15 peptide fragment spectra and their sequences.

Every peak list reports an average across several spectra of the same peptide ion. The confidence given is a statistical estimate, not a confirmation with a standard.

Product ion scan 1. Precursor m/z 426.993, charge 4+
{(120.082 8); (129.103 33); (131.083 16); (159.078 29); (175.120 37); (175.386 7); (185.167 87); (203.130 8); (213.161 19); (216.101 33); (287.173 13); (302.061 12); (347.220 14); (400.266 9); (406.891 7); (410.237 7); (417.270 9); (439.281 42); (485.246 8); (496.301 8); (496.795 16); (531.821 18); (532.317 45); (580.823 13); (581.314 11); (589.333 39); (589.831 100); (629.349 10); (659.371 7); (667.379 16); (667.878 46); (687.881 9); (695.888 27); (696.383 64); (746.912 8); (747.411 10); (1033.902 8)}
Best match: VLTGGVDAN[Deamidated]ALHRPKR
Confidence in the match: 99%
Modified residues: deamidation on N9 | Explained intensity: 70% | Residues whose order the peaks leave open: V1-L2, G5-V6, A10-L11, H12-R13, P14-K15
Fragment assignments: 175.120 -> y1, 400.266 -> y3, 347.220 -> y5^2, 439.281 -> y7^2, 496.795 -> y8^2, 532.317 -> y9^2, 589.831 -> y10^2, 667.878 -> y12^2, 696.383 -> y13^2, 746.912 -> y14^2, 213.161 -> b2, 580.823 -> y10-18^2, 581.314 -> y10-17^2, 185.167 -> a2, 131.083 -> internal-TG-28, 159.078 -> internal-TG, 216.101 -> internal-TGG, 747.411 -> y14^2 iso1

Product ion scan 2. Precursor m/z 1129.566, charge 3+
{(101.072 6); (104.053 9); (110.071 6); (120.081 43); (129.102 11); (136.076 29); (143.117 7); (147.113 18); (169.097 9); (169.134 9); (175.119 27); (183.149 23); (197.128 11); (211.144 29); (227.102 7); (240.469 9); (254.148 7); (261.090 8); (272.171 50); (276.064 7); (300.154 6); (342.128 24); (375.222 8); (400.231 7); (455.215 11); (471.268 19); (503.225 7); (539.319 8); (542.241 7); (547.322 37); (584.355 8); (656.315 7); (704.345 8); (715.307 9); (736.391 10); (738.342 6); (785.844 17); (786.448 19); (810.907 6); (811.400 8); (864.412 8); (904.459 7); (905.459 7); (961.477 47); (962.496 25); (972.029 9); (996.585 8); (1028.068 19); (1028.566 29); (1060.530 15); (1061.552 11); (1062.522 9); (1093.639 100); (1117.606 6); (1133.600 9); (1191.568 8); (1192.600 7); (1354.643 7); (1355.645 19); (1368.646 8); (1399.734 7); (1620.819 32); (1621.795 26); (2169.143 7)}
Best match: VPEDLSIIGFDN[Deamidated]IDLTQFC[Carbamidomethyl]DPPLTTIAQPR
Confidence in the match: 90%
Modified residues: deamidation on N12 and carbamidomethylation on C19 | Explained intensity: 40% | Residues whose order the peaks leave open: V1-P2, E3-D20, P22-L23
Fragment assignments: 175.119 -> y1, 272.171 -> y2, 400.231 -> y3, 471.268 -> y4, 584.355 -> y5, 786.448 -> y7, 996.585 -> y9, 1093.639 -> y10, 547.322 -> y10^2, 197.128 -> b2, 736.391 -> b7-18, 169.134 -> a2, 342.128 -> internal-PED, 455.215 -> internal-PEDL, 542.241 -> internal-PEDLS, 101.072 -> imm Q, 120.081 -> imm F

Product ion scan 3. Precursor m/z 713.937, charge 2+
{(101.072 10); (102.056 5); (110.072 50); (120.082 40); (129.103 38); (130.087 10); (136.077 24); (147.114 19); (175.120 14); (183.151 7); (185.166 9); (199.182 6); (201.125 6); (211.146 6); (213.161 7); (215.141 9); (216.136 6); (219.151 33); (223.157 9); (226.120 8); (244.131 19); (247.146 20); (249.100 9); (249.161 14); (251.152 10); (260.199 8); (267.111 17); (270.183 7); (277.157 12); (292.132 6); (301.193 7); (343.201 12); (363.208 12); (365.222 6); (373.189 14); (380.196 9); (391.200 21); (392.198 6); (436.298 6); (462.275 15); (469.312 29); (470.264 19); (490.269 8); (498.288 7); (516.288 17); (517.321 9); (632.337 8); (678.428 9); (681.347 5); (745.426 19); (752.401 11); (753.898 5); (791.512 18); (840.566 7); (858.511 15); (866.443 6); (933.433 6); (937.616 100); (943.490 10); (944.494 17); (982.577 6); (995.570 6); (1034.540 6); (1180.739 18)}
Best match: VFSGVPPIKELLK
Confidence in the match: 99%
Modified residues: none | Explained intensity: 50% | Residues whose order the peaks leave open: V1-F2, S3-G4, P7-L11
Fragment assignments: 147.114 -> y1, 260.199 -> y2, 840.566 -> y7, 937.616 -> y8, 469.312 -> y8^2, 1180.739 -> y11, 247.146 -> b2, 391.200 -> b4, 490.269 -> b5, 129.103 -> y1-18, 130.087 -> y1-17, 373.189 -> b4-18, 219.151 -> a2, 363.208 -> a4, 462.275 -> a5, 226.120 -> internal-SGV-18, 244.131 -> internal-SGV, 292.132 -> internal-FSG, 436.298 -> internal-PPIK, 678.428 -> internal-PPIKEL, 102.056 -> imm E, 120.082 -> imm F, 392.198 -> b4 iso1

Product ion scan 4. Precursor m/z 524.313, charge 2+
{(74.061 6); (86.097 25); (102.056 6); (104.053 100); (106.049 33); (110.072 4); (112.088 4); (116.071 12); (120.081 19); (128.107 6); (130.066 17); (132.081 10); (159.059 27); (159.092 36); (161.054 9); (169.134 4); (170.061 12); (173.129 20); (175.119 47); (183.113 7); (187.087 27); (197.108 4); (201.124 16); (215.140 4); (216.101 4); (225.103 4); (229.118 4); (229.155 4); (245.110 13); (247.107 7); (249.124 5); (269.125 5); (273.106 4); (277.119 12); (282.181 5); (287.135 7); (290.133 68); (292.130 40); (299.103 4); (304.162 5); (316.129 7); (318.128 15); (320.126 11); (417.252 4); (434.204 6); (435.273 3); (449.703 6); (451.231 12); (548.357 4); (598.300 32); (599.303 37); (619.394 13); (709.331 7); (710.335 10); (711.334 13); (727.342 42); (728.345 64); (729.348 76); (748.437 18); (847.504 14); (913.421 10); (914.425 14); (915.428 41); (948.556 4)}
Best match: VTVEALFLR
Confidence in the match: 99%
Modified residues: none | Explained intensity: 19% | Residues whose order the peaks leave open: F7-L8
Fragment assignments: 175.119 -> y1, 435.273 -> y3, 548.357 -> y4, 619.394 -> y5, 748.437 -> y6, 847.504 -> y7, 948.556 -> y8, 201.124 -> b2, 183.113 -> b2-18, 282.181 -> b3-18, 173.129 -> a2, 74.061 -> imm T, 86.097 -> imm L/I, 102.056 -> imm E, 112.088 -> imm R-17, 120.081 -> imm F

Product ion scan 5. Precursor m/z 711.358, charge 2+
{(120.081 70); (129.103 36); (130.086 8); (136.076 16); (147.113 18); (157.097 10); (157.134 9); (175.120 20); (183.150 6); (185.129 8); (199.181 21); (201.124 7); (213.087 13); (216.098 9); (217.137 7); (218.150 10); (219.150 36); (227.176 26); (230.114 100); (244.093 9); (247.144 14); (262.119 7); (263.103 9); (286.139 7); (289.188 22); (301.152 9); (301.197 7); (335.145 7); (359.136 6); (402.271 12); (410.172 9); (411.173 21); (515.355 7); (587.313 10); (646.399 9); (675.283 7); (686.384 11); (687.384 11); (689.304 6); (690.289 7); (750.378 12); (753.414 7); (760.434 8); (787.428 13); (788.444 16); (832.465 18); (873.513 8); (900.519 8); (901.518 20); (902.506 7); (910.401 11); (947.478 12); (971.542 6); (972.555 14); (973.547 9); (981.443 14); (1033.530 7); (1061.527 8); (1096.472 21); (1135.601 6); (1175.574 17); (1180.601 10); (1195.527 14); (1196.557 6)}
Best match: VFNNN[Deamidated]GEMLIAAK
Confidence in the match: 95%
Modified residues: deamidation on N5 | Explained intensity: 33% | Residues whose order the peaks leave open: V1-F2, G6-E7
Fragment assignments: 147.113 -> y1, 218.150 -> y2, 289.188 -> y3, 402.271 -> y4, 515.355 -> y5, 646.399 -> y6, 832.465 -> y8, 947.478 -> y9, 1061.527 -> y10, 1175.574 -> y11, 247.144 -> b2, 129.103 -> y1-18, 130.086 -> y1-17, 201.124 -> y2-17, 219.150 -> a2, 120.081 -> imm F

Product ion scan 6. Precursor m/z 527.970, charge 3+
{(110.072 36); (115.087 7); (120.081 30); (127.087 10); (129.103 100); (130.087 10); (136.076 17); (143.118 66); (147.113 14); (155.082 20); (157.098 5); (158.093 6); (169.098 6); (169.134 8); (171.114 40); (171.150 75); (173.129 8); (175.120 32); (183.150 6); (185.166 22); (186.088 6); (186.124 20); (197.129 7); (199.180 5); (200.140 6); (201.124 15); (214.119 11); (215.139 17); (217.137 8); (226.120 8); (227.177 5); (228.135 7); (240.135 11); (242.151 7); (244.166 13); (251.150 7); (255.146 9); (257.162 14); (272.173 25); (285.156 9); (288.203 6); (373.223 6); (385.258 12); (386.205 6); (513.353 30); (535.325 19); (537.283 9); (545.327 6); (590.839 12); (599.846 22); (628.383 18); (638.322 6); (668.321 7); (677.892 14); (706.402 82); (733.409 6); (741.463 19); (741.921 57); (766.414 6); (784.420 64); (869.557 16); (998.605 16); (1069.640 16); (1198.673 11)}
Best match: VAGGVEAEKLDKLPR
Confidence in the match: 99%
Modified residues: none | Explained intensity: 58% | Residues whose order the peaks leave open: none
Fragment assignments: 175.120 -> y1, 272.173 -> y2, 385.258 -> y3, 513.353 -> y4, 628.383 -> y5, 741.463 -> y6, 869.557 -> y7, 998.605 -> y8, 1069.640 -> y9, 535.325 -> y9^2, 1198.673 -> y10, 599.846 -> y10^2, 677.892 -> y12^2, 706.402 -> y13^2, 741.921 -> y14^2, 171.114 -> b2, 228.135 -> b3, 285.156 -> b4, 158.093 -> y1-17, 255.146 -> y2-17, 590.839 -> y10-18^2, 733.409 -> y14-17^2, 143.118 -> a2, 200.140 -> a3, 257.162 -> a4, 129.103 -> internal-GV-28, 157.098 -> internal-GV, 186.088 -> internal-AGG, 214.119 -> internal-GGV

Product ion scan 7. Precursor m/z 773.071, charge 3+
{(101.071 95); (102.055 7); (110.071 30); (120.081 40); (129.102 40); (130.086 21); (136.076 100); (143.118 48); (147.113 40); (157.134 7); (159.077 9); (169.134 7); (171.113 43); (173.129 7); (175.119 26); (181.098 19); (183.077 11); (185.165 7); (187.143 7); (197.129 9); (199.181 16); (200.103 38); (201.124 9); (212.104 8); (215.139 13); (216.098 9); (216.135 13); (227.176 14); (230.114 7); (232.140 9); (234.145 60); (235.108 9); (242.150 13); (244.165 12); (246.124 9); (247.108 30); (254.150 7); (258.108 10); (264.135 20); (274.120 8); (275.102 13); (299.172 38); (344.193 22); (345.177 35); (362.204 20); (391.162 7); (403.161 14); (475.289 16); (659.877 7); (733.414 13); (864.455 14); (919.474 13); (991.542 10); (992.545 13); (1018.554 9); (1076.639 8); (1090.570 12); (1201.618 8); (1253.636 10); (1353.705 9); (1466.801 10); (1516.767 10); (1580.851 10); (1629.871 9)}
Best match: VAQYQFDFGLRPSVAYLQSK
Confidence in the match: 99%
Modified residues: none | Explained intensity: 63% | Residues whose order the peaks leave open: V1-A2, Y4-Q5, G9-R11, P12-Y16
Fragment assignments: 147.113 -> y1, 234.145 -> y2, 362.204 -> y3, 475.289 -> y4, 992.545 -> y9, 659.877 -> y12^2, 733.414 -> y13^2, 1580.851 -> y14, 864.455 -> y15^2, 171.113 -> b2, 299.172 -> b3, 129.102 -> y1-18, 130.086 -> y1-17, 216.135 -> y2-18, 344.193 -> y3-18, 345.177 -> y3-17, 143.118 -> a2, 200.103 -> internal-AQ, 216.098 -> internal-QS, 235.108 -> internal-AY, 242.150 -> internal-LQ, 391.162 -> internal-QFD, 101.071 -> imm Q, 120.081 -> imm F, 136.076 -> imm Y

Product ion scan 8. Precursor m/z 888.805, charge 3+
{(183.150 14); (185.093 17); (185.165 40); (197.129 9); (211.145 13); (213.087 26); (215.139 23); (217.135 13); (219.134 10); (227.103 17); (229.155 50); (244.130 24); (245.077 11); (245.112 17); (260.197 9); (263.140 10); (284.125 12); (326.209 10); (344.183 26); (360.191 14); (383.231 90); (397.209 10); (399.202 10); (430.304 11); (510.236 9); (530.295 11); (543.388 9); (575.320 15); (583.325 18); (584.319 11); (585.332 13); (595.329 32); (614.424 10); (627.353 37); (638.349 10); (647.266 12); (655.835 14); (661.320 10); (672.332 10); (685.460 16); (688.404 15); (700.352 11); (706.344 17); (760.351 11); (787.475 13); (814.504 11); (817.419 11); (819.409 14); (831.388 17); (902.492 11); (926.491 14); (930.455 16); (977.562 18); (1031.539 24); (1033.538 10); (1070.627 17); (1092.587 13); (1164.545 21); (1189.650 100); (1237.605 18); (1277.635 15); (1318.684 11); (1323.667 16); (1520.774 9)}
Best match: VIFSQLVDEITTEPDYEAALAVLK
Confidence in the match: 99%
Modified residues: none | Explained intensity: 36% | Residues whose order the peaks leave open: V1-Q5, A21-V22, L23-K24
Fragment assignments: 260.197 -> y2, 430.304 -> y4, 543.388 -> y5, 614.424 -> y6, 685.460 -> y7, 814.504 -> y8, 977.562 -> y9, 1092.587 -> y10, 1189.650 -> y11, 595.329 -> y11^2, 1318.684 -> y12, 1520.774 -> y14, 575.320 -> b5, 688.404 -> b6, 787.475 -> b7, 902.492 -> b8, 1031.539 -> b9, 930.455 -> y17-18^2, 185.165 -> a2, 344.183 -> internal-EIT, 647.266 -> internal-PDYEAA

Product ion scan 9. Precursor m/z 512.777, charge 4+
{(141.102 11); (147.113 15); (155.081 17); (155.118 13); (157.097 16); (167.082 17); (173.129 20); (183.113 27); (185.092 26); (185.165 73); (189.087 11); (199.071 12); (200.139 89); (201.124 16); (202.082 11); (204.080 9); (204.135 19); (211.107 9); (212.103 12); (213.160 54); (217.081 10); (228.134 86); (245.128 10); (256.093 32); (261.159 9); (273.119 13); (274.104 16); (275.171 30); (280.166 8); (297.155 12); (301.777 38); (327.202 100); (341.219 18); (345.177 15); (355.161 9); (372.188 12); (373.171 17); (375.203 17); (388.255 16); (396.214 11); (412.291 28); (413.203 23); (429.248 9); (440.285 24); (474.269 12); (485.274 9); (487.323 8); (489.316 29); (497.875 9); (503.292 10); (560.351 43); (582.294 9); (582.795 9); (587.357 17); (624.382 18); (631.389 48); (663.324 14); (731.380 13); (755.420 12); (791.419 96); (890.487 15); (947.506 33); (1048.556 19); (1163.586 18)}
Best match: VLN[Deamidated]IFPSIDTGVC[Carbamidomethyl]AASVRK
Confidence in the match: 99%
Modified residues: deamidation on N3 and carbamidomethylation on C13 | Explained intensity: 38% | Residues whose order the peaks leave open: V1-L2, N3-I8, S16-R18
Fragment assignments: 147.113 -> y1, 489.316 -> y4, 560.351 -> y5, 631.389 -> y6, 791.419 -> y7, 396.214 -> y7^2, 890.487 -> y8, 947.506 -> y9, 1048.556 -> y10, 1163.586 -> y11, 582.294 -> y11^2, 213.160 -> b2, 185.165 -> a2, 256.093 -> internal-DTG-18, 274.104 -> internal-DTG, 373.171 -> internal-DTGV, 413.203 -> internal-PSID, 582.795 -> y11^2 iso1

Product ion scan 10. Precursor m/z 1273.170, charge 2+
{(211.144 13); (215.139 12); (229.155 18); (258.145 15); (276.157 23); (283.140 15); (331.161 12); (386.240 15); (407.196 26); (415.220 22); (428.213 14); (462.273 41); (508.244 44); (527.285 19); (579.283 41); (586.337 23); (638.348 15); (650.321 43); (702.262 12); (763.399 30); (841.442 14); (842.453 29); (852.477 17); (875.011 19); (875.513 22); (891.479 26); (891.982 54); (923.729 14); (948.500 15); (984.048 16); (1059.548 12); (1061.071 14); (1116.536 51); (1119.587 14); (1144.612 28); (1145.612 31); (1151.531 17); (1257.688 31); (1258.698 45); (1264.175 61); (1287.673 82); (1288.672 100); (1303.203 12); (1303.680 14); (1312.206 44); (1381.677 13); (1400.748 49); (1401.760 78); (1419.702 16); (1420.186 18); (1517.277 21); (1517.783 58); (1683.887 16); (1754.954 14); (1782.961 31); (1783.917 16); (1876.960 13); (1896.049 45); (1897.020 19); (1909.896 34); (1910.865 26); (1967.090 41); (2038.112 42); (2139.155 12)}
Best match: VSVSGRPGGVYLDLPAN[Deamidated]VLAATMEK
Confidence in the match: 90%
Modified residues: deamidation on N17 | Explained intensity: 59% | Residues whose order the peaks leave open: V1-R6, P7-Y11, L12-D13, P15-N17, E24-K25
Fragment assignments: 276.157 -> y2, 407.196 -> y3, 508.244 -> y4, 579.283 -> y5, 650.321 -> y6, 763.399 -> y7, 1145.612 -> y11, 1258.698 -> y12, 586.337 -> b6, 1059.548 -> b11, 1287.673 -> b13, 1400.748 -> b14, 1683.887 -> b17, 842.453 -> b17^2, 1782.961 -> b18, 891.982 -> b18^2, 1896.049 -> b19, 948.500 -> b19^2, 1967.090 -> b20, 984.048 -> b20^2, 2038.112 -> b21, 2139.155 -> b22, 258.145 -> y2-18, 1061.071 -> b22-18^2, 1754.954 -> a18, 1264.175 -> precursor-18^2, 211.144 -> internal-LP, 331.161 -> internal-SVSG, 1288.672 -> b13 iso1, 1401.760 -> b14 iso1

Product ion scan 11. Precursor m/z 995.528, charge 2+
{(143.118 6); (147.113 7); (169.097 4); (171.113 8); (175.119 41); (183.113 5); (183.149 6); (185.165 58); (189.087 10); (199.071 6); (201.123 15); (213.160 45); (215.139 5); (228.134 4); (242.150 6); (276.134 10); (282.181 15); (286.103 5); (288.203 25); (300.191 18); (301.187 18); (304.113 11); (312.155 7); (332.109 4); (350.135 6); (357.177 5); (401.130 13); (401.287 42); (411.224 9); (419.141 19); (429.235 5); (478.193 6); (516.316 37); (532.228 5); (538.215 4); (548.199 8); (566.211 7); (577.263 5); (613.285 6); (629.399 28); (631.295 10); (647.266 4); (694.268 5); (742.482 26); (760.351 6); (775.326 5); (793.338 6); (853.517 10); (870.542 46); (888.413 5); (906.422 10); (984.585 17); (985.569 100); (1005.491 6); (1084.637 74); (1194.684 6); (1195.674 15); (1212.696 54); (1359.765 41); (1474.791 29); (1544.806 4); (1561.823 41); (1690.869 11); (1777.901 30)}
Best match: VLSESDFQVN[Deamidated]QLLDILR
Confidence in the match: 99%
Modified residues: deamidation on N10 | Explained intensity: 83% | Residues whose order the peaks leave open: V1-L2, S5-D6
Fragment assignments: 175.119 -> y1, 288.203 -> y2, 401.287 -> y3, 516.316 -> y4, 629.399 -> y5, 742.482 -> y6, 870.542 -> y7, 985.569 -> y8, 1084.637 -> y9, 1212.696 -> y10, 1359.765 -> y11, 1561.823 -> y13, 1690.869 -> y14, 1777.901 -> y15, 213.160 -> b2, 300.191 -> b3, 429.235 -> b4, 631.295 -> b6, 906.422 -> b8, 1005.491 -> b9, 853.517 -> y7-17, 1194.684 -> y10-18, 1195.674 -> y10-17, 1544.806 -> y13-17, 282.181 -> b3-18, 411.224 -> b4-18, 613.285 -> b6-18, 760.351 -> b7-18, 888.413 -> b8-18, 185.165 -> a2, 183.113 -> internal-LS-18, 201.123 -> internal-LS, 228.134 -> internal-QV, 242.150 -> internal-QL, 276.134 -> internal-FQ, 286.103 -> internal-SES-18, 304.113 -> internal-SES, 332.109 -> internal-ESD, 350.135 -> internal-SDF, 357.177 -> internal-N[Deamidated]QL, 419.141 -> internal-SESD, 478.193 -> internal-SDFQ

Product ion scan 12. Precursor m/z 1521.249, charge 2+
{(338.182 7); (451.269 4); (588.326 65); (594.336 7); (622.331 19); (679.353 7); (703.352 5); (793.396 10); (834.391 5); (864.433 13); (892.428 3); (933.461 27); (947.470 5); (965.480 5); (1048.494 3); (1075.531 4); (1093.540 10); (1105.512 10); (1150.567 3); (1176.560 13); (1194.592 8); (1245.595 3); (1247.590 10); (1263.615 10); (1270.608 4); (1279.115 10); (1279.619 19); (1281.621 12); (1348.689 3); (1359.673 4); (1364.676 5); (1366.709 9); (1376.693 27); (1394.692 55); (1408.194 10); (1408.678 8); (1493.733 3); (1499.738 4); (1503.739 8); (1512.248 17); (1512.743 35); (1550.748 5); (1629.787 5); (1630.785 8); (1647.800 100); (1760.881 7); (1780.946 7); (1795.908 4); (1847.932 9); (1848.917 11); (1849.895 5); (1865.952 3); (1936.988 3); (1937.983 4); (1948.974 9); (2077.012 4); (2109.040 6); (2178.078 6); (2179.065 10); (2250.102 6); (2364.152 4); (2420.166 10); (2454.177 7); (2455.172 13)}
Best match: VQSGIHGNATQTSIPGVFAAGDVMDHIYR
Confidence in the match: 98%
Modified residues: none | Explained intensity: 73% | Residues whose order the peaks leave open: V1-I5, V17-F18, Y28-R29
Fragment assignments: 338.182 -> y2, 451.269 -> y3, 588.326 -> y4, 703.352 -> y5, 834.391 -> y6, 933.461 -> y7, 1048.494 -> y8, 1105.512 -> y9, 1176.560 -> y10, 1247.590 -> y11, 1493.733 -> y13, 1550.748 -> y14, 1760.881 -> y16, 1948.974 -> y18, 2077.012 -> y19, 2178.078 -> y20, 2420.166 -> y23, 1279.115 -> y24^2, 622.331 -> b6, 679.353 -> b7, 793.396 -> b8, 864.433 -> b9, 965.480 -> b10, 1093.540 -> b11, 1194.592 -> b12, 1281.621 -> b13, 1394.692 -> b14, 1865.952 -> b19, 1936.988 -> b20, 2109.040 -> b22, 2454.177 -> b25, 1270.608 -> y24-17^2, 947.470 -> b10-18, 1075.531 -> b11-18, 1263.615 -> b13-18, 1376.693 -> b14-18, 1848.917 -> b19-17, 594.336 -> a6, 1366.709 -> a14, 1512.248 -> precursor-18^2, 1512.743 -> precursor-17^2, 1279.619 -> y24^2 iso1, 1849.895 -> b19-17 iso1, 1937.983 -> b20 iso1, 2179.065 -> y20 iso1, 2455.172 -> b25 iso1

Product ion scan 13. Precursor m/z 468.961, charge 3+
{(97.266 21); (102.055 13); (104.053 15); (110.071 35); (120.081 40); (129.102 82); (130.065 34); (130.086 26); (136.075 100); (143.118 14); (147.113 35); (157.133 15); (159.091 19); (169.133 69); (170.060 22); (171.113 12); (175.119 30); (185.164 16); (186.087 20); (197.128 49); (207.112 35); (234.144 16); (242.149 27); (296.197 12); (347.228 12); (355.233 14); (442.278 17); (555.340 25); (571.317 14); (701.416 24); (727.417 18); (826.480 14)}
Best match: VPVVALVGRPNVGK
Confidence in the match: 90%
Modified residues: none | Explained intensity: 37% | Residues whose order the peaks leave open: V1-P2, V4-L6, G8-G13
Fragment assignments: 147.113 -> y1, 727.417 -> y7, 826.480 -> y8, 555.340 -> y11^2, 197.128 -> b2, 296.197 -> b3, 129.102 -> y1-18, 130.086 -> y1-17, 169.133 -> a2

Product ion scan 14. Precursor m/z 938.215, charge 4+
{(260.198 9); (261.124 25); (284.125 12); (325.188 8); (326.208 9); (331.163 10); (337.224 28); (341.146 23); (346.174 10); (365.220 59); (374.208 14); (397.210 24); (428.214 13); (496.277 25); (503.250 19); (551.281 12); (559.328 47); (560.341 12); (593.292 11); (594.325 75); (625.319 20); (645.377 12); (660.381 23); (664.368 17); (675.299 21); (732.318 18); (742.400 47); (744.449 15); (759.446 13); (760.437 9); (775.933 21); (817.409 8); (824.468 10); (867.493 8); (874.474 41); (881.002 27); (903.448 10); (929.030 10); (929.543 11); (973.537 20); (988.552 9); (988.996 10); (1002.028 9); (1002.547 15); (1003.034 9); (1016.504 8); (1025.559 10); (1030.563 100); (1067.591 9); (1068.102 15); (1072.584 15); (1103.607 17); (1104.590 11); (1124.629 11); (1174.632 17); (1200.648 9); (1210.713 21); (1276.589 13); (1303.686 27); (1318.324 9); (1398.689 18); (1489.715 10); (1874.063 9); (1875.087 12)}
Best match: VLTQTMVTSADEGGLHTKDGEYIEADLMVWAAGIK
Confidence in the match: 90%
Modified residues: none | Explained intensity: 13% | Residues whose order the peaks leave open: V1-T8, S9-E12, G13-I23, L27-M28, W30-G33, I34-K35
Fragment assignments: 260.198 -> y2, 645.377 -> y6, 744.449 -> y7, 988.552 -> y9, 1103.607 -> y10, 1174.632 -> y11, 1303.686 -> y12, 874.474 -> b8, 1276.589 -> b12

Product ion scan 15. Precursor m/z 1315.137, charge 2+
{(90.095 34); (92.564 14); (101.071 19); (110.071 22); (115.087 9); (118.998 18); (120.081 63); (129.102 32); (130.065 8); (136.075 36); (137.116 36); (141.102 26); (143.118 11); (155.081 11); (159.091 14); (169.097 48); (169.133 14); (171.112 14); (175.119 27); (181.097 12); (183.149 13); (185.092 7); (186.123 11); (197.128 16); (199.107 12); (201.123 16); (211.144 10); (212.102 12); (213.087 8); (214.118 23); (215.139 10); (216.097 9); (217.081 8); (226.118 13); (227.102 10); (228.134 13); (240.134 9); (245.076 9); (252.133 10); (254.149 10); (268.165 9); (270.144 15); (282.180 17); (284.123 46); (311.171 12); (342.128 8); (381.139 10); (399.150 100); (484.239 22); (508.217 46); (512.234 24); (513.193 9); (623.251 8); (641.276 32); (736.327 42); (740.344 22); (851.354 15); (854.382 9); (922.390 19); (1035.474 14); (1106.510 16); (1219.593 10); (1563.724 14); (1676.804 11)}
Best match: VNPADDIEVINTELALADLDTCER
Confidence in the match: 99%
Modified residues: none | Explained intensity: 38% | Residues whose order the peaks leave open: V1-N2, A4-E8, N11-E13, L19-D20, T21-E23
Fragment assignments: 175.119 -> y1, 508.217 -> y4, 736.327 -> y6, 851.354 -> y7, 922.390 -> y8, 1035.474 -> y9, 1106.510 -> y10, 1219.593 -> y11, 1563.724 -> y14, 1676.804 -> y15, 214.118 -> b2, 311.171 -> b3, 854.382 -> b8, 186.123 -> a2, 284.123 -> internal-PAD, 399.150 -> internal-PADD, 512.234 -> internal-PADDI, 641.276 -> internal-PADDIE

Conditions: Sample from Escherichia coli. Spectra were acquired by HCD fragmentation.